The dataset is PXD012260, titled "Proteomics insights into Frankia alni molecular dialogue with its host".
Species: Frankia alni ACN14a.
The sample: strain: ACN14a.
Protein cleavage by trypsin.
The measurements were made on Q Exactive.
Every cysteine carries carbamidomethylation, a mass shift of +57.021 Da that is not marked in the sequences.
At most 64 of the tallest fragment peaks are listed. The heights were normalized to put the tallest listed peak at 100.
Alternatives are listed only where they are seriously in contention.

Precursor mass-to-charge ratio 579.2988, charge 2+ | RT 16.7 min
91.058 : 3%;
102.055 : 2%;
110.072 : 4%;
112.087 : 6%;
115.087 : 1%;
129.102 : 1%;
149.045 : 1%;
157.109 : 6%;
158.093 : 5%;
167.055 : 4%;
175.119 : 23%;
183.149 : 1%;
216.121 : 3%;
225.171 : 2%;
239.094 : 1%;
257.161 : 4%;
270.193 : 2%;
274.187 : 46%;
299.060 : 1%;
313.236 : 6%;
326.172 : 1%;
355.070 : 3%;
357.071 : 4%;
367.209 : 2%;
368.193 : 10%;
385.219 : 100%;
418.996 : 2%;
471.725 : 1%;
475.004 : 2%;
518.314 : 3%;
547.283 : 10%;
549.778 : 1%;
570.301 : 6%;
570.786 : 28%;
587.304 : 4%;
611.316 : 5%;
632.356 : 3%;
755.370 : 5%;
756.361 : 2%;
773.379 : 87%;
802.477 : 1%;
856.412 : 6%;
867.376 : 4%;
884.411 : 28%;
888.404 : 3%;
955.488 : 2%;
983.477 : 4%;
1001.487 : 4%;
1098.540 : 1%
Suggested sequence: RIDPESGEVR 99%
Chemical formula: C47H80N16O18; Calculated mass: 1156.5836 Da; Precursor error: -0.5 ppm; Explained intensity: 86%; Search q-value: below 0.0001; Protein's organism: Frankia alni; Order not shown by the fragments: P4-E5, S6-G7
Peak assignments:
91.058 : 3% (unassigned);
102.055 : 2% (Imm-E);
110.072 : 4% (unassigned);
112.087 : 6% (Imm-R-NH3);
115.087 : 1% (unassigned);
129.102 : 1% (unassigned);
149.045 : 1% (unassigned);
157.109 : 6% (y(1)-H2O+);
158.093 : 5% (y(1)-NH3+);
167.055 : 4% (unassigned);
175.119 : 23% (y(1)+);
183.149 : 1% (unassigned);
216.121 : 3% (unassigned);
225.171 : 2% (unassigned);
239.094 : 1% (unassigned);
257.161 : 4% (y(2)-NH3+);
270.193 : 2% (b(2)+);
274.187 : 46% (y(2)+);
299.060 : 1% (unassigned);
313.236 : 6% (unassigned);
326.172 : 1% (int(IDP));
355.070 : 3% (unassigned);
357.071 : 4% (unassigned);
367.209 : 2% (b(3)-H2O+);
368.193 : 10% (b(3)-NH3+);
385.219 : 100% (b(3)+);
418.996 : 2% (unassigned);
471.725 : 1% (unassigned);
475.004 : 2% (unassigned);
518.314 : 3% (unassigned);
547.283 : 10% (y(5)+);
549.778 : 1% (unassigned);
570.301 : 6% (unassigned);
570.786 : 28% (prec-NH3++);
587.304 : 4% (unassigned);
611.316 : 5% (b(5)+);
632.356 : 3% (unassigned);
755.370 : 5% (b(7)+);
756.361 : 2% (unassigned);
773.379 : 87% (y(7)+);
802.477 : 1% (unassigned);
856.412 : 6% (a(8)+);
867.376 : 4% (b(8)-NH3+);
884.411 : 28% (b(8)+);
888.404 : 3% (y(8)+);
955.488 : 2% (a(9)+);
983.477 : 4% (b(9)+);
1001.487 : 4% (y(9)+);
1098.540 : 1% (unassigned)